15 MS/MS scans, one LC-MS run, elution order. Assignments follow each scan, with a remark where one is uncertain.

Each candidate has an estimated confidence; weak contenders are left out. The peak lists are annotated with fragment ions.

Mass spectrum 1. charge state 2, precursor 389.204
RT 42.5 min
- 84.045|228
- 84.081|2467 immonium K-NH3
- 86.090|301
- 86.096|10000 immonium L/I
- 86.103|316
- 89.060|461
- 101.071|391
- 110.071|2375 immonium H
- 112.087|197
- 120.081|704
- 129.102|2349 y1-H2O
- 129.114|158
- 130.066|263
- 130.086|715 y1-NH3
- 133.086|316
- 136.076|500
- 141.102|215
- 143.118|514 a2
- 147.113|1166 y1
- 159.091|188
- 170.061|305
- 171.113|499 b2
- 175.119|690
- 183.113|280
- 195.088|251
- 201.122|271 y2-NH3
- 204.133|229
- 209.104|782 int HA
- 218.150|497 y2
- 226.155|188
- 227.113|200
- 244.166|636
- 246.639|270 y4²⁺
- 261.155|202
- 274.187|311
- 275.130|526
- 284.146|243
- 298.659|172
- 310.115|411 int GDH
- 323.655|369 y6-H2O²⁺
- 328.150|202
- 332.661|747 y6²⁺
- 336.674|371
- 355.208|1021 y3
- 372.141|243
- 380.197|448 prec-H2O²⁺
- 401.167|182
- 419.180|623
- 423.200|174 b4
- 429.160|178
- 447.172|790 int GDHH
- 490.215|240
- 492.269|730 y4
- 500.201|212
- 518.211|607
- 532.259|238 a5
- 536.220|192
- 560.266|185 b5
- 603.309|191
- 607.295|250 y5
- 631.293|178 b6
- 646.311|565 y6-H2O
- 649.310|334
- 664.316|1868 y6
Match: LGDHHAK (prob. 0.99)
Modifications: none | Share of listed intensity explained: 71%

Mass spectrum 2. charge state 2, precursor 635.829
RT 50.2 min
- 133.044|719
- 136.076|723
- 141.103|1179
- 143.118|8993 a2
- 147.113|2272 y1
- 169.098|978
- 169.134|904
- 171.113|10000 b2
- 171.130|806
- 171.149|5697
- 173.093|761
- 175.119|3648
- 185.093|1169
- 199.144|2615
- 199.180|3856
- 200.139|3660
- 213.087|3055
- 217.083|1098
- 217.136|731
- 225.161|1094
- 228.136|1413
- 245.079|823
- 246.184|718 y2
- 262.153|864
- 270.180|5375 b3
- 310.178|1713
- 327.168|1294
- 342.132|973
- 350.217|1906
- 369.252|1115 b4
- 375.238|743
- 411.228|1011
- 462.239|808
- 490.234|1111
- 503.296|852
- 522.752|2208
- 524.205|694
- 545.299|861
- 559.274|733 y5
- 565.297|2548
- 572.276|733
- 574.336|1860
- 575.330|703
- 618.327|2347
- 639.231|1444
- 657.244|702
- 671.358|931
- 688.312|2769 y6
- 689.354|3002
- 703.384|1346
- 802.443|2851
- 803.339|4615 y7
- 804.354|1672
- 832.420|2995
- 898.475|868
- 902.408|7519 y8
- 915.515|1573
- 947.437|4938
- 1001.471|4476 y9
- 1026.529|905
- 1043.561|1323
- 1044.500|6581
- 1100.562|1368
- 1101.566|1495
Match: AVVVVDEN[-17.0265]DTVK (prob. 0.70)

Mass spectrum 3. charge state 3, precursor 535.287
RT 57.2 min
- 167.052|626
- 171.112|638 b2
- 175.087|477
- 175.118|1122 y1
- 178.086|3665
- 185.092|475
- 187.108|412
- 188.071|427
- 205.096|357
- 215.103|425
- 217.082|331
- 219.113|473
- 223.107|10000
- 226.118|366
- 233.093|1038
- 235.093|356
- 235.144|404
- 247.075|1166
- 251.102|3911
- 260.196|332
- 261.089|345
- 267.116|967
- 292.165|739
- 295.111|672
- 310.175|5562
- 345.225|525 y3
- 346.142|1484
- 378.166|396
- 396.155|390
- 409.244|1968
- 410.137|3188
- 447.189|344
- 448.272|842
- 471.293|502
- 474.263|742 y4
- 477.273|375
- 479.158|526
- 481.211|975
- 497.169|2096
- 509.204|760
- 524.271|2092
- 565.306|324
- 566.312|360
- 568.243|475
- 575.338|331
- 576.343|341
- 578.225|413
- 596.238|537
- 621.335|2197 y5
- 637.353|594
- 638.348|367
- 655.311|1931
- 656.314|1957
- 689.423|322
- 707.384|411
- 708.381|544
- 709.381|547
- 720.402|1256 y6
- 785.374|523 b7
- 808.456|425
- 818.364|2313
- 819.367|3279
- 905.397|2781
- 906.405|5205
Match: VADKNEQVVFEVAR (prob. 0.85)
Modifications: none | Share of listed intensity explained: 9%

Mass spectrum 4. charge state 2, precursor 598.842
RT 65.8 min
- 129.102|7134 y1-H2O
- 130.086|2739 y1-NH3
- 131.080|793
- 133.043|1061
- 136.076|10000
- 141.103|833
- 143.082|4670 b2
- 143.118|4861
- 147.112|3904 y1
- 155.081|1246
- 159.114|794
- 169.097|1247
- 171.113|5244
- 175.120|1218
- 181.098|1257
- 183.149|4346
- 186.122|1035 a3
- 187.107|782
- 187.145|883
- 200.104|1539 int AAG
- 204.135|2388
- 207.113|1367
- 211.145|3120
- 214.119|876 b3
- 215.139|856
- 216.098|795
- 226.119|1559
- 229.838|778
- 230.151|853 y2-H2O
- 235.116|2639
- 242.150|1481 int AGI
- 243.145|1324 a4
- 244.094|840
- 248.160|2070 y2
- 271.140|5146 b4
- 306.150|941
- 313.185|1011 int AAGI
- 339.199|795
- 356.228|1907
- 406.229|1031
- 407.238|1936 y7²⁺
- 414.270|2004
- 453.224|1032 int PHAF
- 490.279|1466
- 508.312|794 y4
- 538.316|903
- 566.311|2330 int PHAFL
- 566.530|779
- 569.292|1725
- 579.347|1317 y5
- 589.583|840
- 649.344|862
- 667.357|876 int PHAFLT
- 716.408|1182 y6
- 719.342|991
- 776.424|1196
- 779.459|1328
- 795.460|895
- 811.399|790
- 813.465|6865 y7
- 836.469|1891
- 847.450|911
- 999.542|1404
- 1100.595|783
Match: AAAGIPHAFLTK (prob. 0.99)
Modifications: none | Share of listed intensity explained: 41%

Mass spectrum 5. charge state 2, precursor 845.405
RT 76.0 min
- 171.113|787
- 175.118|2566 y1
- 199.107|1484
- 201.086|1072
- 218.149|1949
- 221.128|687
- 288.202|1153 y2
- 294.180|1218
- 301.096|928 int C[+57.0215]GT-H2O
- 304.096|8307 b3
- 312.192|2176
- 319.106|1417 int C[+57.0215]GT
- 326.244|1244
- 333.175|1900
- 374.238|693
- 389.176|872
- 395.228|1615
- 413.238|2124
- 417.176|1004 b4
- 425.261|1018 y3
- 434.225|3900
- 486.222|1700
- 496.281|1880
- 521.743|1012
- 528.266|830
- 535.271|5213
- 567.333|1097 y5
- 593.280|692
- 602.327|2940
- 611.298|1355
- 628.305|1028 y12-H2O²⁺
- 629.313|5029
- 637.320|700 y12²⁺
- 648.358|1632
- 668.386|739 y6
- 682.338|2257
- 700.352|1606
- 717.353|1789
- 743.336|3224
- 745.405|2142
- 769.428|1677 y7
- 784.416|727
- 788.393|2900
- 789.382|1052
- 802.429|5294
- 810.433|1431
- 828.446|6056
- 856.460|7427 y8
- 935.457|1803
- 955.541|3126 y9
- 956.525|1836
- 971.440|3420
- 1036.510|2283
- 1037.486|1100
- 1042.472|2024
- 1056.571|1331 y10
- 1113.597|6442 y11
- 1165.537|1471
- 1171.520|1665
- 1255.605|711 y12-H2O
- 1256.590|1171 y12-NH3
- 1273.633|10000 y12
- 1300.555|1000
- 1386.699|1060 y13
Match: DGMIC[+57.0215]GTVSTTAAHLR (prob. 0.99)
Modifications: carbamidomethylation on C5 | Share of listed intensity explained: 37%

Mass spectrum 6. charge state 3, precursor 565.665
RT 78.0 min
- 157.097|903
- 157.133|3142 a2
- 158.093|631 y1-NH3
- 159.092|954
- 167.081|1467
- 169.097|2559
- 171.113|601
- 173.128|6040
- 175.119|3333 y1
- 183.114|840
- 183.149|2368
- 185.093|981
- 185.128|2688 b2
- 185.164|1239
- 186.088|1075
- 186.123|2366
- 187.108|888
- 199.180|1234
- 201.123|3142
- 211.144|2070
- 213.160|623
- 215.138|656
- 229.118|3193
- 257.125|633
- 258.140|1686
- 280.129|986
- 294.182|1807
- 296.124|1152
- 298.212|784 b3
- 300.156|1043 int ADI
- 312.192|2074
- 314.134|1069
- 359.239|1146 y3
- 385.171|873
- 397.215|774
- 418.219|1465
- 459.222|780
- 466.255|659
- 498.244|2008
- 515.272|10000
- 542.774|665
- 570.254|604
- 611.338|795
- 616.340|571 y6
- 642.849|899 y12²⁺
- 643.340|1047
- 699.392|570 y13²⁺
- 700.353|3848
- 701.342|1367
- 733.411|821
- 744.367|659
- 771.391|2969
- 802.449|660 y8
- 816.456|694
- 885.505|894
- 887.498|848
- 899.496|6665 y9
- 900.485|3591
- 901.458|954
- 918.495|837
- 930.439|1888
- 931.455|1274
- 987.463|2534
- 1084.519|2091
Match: ALIIAEK[+57.0215]PSVAADIAR (prob. 0.70)

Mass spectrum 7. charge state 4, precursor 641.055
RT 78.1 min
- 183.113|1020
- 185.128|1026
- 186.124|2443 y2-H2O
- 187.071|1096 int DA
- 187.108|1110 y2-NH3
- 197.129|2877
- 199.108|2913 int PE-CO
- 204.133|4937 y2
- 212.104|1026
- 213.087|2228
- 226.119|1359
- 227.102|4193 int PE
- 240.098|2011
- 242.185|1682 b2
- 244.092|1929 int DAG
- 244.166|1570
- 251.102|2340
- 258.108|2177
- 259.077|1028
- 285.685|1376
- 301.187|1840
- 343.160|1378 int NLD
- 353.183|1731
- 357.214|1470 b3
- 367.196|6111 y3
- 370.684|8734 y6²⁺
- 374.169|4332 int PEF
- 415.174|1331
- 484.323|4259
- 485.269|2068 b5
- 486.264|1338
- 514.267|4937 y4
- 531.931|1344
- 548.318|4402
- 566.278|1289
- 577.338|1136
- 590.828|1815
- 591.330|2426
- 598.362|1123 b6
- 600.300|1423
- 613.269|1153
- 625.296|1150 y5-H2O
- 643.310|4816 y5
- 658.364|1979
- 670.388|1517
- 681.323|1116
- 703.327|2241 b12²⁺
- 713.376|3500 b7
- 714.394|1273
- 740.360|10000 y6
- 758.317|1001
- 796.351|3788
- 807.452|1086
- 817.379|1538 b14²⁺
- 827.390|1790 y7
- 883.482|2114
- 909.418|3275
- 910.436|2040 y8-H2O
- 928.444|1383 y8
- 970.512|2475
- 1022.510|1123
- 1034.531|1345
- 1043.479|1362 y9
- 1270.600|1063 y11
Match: LKDAGLDYYN[+0.9840]HNLDTSPEFYGK (prob. 0.45); LKDAGLDYYNHNLDTSPEFYGK via the M+1 peak (prob. 0.35); LKDAGLDYYNHN[+0.9840]LDTSPEFYGK (prob. 0.10)
The extra dalton could be deamidation or an isotope peak.

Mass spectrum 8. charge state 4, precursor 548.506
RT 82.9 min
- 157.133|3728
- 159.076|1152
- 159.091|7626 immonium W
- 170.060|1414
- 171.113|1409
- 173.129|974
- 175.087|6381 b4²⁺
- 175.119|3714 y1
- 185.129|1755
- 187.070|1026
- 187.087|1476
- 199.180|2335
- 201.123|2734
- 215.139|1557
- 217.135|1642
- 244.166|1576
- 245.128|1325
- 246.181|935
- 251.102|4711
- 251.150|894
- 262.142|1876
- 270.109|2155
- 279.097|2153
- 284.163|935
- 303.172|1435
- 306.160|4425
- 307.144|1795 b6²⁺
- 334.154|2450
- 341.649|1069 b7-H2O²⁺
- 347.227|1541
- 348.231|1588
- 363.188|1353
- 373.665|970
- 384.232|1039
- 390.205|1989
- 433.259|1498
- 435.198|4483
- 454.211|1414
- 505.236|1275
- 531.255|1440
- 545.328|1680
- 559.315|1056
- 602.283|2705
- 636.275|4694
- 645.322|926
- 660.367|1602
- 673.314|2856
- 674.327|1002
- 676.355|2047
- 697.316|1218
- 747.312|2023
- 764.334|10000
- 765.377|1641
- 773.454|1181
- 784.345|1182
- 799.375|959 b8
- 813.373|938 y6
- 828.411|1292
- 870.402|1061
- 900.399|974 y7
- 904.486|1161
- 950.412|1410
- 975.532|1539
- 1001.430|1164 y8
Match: PGGHYTSVFPFTSHGEWER (prob. 0.35)

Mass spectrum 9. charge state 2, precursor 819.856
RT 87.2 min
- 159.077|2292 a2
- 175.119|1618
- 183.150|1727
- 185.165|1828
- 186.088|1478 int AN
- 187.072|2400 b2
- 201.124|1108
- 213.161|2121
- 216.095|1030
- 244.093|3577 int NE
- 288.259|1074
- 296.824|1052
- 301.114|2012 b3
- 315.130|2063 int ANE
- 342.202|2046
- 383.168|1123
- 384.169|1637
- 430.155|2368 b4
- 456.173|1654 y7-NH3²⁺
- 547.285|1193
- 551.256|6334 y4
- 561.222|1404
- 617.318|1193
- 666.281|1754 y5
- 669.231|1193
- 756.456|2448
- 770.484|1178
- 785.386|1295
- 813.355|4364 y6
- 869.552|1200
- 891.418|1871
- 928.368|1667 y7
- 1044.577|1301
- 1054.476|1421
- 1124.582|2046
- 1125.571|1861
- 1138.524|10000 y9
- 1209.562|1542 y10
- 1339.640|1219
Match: DANEAPLDFN[+0.9840]NFRD (prob. 0.98)
Modifications: deamidation on N10 | Share of listed intensity explained: 54%

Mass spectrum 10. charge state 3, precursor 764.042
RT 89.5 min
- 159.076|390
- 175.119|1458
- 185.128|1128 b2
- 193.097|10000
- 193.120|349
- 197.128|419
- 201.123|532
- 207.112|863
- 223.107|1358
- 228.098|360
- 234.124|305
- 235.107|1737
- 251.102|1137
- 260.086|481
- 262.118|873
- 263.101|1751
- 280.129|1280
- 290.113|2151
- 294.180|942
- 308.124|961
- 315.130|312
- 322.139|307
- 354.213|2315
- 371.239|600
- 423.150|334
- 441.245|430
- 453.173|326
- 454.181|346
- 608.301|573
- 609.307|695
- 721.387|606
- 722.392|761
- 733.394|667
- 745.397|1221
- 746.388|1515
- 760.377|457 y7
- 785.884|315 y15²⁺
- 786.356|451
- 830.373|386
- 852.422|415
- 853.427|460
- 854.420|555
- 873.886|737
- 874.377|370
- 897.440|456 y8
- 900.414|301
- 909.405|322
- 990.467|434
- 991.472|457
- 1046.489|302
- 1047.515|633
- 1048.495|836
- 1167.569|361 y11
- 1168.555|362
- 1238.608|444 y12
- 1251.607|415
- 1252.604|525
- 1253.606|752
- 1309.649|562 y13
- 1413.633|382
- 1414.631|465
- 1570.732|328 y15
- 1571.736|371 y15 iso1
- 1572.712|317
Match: AIYSGDLNFAAAQAHADK[+57.0215]LGAE (prob. 0.30); AIYSGDLNFAAAQAHADKLGAE[+57.0215] (prob. 0.05)
Too few site-determining ions to place the modification firmly.

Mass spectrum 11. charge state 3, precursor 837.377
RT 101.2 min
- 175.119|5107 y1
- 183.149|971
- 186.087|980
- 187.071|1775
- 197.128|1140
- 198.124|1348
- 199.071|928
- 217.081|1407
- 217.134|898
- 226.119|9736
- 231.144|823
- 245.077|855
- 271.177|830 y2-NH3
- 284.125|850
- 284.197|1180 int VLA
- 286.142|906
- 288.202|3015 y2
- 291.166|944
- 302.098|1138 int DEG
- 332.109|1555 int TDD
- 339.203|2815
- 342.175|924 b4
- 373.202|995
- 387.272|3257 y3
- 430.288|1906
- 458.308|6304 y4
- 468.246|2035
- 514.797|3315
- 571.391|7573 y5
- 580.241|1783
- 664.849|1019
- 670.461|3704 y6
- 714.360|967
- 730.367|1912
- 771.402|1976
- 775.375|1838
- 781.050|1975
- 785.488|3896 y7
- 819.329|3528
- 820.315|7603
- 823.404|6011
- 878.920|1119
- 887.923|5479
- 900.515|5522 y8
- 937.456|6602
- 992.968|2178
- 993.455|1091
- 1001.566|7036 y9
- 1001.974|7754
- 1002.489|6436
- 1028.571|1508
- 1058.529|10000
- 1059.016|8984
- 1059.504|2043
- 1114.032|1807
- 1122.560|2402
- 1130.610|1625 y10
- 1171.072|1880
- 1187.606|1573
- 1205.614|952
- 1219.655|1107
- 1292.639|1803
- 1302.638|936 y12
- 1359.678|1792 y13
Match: GVGQSEGEYDEGN[+0.9840]GETDDVLAVIR (prob. 0.90)
Modifications: deamidation on N13 | Share of listed intensity explained: 30%

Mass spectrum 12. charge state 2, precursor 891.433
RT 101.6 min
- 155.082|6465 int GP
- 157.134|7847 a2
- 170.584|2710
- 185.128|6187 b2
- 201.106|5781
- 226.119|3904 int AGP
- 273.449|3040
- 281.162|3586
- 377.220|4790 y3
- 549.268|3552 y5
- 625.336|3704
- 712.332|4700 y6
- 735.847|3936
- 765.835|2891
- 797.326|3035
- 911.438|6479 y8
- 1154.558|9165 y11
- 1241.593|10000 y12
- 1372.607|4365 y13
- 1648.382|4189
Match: AIAGPMSGSVAQYGDMVK (prob. 0.90)
Modifications: none | Share of listed intensity explained: 67%

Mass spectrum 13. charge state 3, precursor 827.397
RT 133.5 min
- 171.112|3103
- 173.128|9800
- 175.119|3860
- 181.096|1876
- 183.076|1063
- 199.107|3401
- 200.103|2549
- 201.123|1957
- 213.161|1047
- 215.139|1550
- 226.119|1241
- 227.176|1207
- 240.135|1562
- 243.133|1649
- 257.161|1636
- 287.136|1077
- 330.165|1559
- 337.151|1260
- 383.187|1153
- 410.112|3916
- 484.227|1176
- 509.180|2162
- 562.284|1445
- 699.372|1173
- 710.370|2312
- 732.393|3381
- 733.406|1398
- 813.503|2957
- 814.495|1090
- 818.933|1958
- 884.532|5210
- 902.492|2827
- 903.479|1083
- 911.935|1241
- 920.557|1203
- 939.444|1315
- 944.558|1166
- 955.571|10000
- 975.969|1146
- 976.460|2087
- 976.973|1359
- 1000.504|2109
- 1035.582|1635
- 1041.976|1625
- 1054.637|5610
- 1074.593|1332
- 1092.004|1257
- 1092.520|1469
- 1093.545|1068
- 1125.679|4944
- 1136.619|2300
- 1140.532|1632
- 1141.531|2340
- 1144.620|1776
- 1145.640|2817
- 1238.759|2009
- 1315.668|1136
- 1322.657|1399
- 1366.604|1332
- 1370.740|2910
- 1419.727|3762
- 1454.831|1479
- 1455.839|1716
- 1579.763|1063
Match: no reliable match

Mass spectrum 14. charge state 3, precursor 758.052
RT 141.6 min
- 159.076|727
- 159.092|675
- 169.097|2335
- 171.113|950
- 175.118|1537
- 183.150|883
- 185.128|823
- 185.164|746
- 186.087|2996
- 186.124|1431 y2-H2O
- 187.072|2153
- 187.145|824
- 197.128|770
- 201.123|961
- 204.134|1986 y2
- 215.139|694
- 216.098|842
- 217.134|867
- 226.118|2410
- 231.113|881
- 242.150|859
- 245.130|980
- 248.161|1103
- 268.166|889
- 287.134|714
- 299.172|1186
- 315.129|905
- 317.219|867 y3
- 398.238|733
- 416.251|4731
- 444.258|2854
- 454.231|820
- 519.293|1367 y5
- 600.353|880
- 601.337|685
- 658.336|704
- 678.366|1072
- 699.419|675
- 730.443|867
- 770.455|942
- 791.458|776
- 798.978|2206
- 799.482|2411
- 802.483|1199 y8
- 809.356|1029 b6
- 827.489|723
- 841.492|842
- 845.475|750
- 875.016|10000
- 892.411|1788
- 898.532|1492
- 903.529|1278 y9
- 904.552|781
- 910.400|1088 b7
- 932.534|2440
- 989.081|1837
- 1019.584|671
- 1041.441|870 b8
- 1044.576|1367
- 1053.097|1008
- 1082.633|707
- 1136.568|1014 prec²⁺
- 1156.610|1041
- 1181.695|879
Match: MDK[+57.0215]FTETMLSQTGLIAMIGK (prob. 0.25); [+57.0215]-MDKFTETMLSQTGLIAMIGK (prob. 0.10)
Too few site-determining ions to place the modification firmly.

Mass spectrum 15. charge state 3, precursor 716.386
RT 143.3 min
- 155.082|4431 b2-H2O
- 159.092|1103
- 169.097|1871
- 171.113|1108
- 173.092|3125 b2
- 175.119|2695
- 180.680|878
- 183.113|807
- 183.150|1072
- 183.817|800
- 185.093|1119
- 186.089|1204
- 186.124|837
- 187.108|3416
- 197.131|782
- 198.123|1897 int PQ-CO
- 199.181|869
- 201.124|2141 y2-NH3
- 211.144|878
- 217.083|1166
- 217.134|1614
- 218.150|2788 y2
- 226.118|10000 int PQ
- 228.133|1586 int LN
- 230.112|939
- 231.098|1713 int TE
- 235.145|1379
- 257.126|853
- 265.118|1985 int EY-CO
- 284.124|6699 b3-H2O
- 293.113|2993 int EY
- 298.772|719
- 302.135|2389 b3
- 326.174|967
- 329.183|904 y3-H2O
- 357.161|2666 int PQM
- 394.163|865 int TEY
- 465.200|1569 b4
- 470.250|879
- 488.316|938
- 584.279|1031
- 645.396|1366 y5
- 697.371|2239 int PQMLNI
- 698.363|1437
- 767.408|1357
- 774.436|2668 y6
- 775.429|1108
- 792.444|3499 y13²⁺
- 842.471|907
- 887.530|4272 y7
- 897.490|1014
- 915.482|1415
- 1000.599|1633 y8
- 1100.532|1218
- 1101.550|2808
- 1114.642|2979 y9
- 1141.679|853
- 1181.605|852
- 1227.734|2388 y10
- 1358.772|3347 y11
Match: ATEYVPQMLNIIEK[+57.0215]LEAK (prob. 0.70)

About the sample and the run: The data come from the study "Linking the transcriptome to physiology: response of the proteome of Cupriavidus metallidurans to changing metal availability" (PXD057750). Source species: Cupriavidus metallidurans CH34. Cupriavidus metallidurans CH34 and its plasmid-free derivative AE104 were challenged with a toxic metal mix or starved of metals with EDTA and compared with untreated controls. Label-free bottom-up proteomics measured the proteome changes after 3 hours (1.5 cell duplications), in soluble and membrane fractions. Sample conditions: medium: Tris-buffered mineral salt medium with sodium gluconate. Proteins were digested with trypsin. Precursors were fragmented using HCD; instrument: Orbitrap Exploris 480.